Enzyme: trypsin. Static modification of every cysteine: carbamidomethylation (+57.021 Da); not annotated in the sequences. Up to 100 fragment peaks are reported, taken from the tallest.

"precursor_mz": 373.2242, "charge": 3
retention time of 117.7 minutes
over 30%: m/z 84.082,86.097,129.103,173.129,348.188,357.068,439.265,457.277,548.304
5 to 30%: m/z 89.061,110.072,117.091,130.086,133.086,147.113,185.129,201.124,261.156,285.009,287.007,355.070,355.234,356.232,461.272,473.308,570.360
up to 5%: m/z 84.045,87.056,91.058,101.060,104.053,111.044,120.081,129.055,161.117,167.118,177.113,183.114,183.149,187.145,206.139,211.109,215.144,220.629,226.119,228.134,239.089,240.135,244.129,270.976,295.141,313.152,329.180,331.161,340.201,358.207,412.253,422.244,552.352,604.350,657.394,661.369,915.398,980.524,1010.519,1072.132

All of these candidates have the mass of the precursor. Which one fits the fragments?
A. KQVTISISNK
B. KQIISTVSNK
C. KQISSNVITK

A
How many b and y ions match? 9 for A, 5 for B and 2 for C.

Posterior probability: 99%
Labelled peaks:
84.045 → imm. Q-NH3
84.082 → imm. K-NH3
86.097 → imm. L/I
87.056 → imm. N
129.103 → y1-H2O+
130.086 → y1-NH3+
147.113 → y1+
173.129 → VT-CO internal
183.114 → VT-H2O internal
201.124 → VT internal
220.629 → b4-NH3++
228.134 → QV internal
240.135 → b2-NH3+
244.129 → y2-NH3+
261.156 → y2+
329.180 → QVT internal
331.161 → y3-NH3+
348.188 → y3+
356.232 → b3+
439.265 → b4-H2O+
457.277 → b4+
461.272 → y4+
548.304 → y5+
552.352 → b5-H2O+
570.360 → b5+
657.394 → b6+